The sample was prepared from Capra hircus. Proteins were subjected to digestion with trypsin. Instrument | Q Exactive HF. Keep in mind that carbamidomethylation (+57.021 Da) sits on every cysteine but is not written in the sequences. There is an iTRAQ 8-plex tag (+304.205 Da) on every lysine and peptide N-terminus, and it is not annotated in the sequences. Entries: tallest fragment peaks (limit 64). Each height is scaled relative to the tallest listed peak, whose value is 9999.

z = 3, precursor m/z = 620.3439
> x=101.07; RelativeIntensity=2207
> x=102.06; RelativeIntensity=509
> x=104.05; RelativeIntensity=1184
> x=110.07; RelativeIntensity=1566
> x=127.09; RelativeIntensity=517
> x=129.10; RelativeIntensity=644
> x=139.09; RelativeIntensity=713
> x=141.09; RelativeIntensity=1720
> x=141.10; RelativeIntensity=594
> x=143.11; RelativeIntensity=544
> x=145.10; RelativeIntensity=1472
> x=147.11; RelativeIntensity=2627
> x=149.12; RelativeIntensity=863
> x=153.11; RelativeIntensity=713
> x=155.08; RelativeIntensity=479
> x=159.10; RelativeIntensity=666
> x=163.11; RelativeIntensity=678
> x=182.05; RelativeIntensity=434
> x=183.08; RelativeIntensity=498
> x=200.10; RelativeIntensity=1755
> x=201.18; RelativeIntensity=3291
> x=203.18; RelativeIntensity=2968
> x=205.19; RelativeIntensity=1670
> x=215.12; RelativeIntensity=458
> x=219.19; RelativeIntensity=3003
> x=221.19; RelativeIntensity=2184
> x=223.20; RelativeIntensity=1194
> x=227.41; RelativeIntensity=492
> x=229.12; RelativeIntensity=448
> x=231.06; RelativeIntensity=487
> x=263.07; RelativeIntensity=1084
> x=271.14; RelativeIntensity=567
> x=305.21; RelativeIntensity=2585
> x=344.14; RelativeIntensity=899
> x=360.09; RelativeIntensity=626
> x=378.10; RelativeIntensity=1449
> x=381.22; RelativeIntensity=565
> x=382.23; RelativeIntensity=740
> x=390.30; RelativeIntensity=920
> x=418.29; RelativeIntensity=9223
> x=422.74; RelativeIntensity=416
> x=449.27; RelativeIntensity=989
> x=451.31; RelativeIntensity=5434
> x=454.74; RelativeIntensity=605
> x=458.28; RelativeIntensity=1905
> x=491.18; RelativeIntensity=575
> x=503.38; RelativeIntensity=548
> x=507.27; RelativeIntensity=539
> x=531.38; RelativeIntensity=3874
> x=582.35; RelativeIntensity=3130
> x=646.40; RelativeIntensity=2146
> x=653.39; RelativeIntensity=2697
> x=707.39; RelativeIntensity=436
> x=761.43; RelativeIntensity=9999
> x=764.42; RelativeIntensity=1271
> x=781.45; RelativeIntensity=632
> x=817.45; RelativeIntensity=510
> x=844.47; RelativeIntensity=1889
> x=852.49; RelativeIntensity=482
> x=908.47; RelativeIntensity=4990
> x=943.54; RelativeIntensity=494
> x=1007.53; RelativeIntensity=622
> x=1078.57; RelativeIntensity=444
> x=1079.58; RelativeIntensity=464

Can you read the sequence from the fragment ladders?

The precursor sits at m/z 620.3439 with charge 3+, so the neutral mass is 1858.010 Da.

We read the y series from the C-terminus, starting from water plus a proton (19.018):
y1 451.31: +432.29 = K(+304.21)
y2 582.35: +131.04 = M
y3 653.39: +71.04 = A
y4 781.45: +128.06 = Q
y5 852.49: +71.04 = A
Last y -> MH+ (whole peptide): 1006.53 = an unresolved gap

With a proton (1.007) as the starting point, the b ladder from the N-terminus reads:
b1 418.29: +417.28 = L/I with the terminal +304.21
b2 531.38: +113.09 = L/I
b3 646.40: +115.02 = D
b4 761.43: +115.03 = D
b5 908.47: +147.04 = M(+15.99)
b6 1007.53: +99.06 = V
b7 1078.57: +71.04 = A

The peptide that matches is LIDDM[Oxidation]VAQAMK, with a calculated mass of 1858.015 Da. These steps cannot tell L from I.

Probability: 0.99
Fragment ions: [(761.43, "b4"), (418.29, "b1"), (451.31, "y1"), (908.47, "b5"), (531.38, "b2"), (582.35, "y2"), (653.39, "y3"), (305.21, "intact tag"), (101.07, "imm(Q)"), (646.40, "b3"), (844.47, "b5-64"), (200.10, "int(AQ)"), (764.42, "y4-17"), (104.05, "imm(M)"), (390.30, "a1"), (344.14, "int(IDD)"), (781.45, "y4"), (1007.53, "b6"), (503.38, "a2"), (943.54, "b6-64"), (231.06, "int(DD)"), (852.49, "y5"), (1079.58, "b7 isotope"), (1078.57, "b7")]